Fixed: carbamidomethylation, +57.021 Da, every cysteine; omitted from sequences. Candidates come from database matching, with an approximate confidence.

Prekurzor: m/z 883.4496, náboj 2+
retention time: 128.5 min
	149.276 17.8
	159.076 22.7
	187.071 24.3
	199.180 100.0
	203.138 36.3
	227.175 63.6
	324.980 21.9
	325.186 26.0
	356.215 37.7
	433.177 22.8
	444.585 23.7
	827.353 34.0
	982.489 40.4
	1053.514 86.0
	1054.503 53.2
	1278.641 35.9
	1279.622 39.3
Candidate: LLEMNLMHAPQVADAI
Confidence in the match: highly likely, 90%
Other possibilities: none in contention
Calculated mass: 1764.8903 Da; Backbone bonds with an ion: 7 of 15; From protein: Clathrin heavy chain 1 (CLTC, Q00610); Position in protein: 584-599; Species: Homo sapiens; Order taken from the database: N5-H8, P10-Q11, V12-D14, A15-I16
Ions assigned: internal AD-CO at 159.076; internal AD at 187.071; a2 at 199.180; y2 at 203.138; b2 at 227.175; internal PQV at 325.186; b3 at 356.215; b8 at 982.489; b9 at 1053.514; b11 at 1278.641; y12 at 1279.622

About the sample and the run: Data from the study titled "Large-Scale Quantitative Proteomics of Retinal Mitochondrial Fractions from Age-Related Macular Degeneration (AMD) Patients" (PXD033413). Derived from Homo sapiens. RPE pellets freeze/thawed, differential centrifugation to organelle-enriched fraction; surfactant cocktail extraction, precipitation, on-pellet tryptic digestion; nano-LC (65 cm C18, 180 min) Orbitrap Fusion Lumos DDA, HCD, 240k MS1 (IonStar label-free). Protease: trypsin. Data were collected on Orbitrap Fusion Lumos.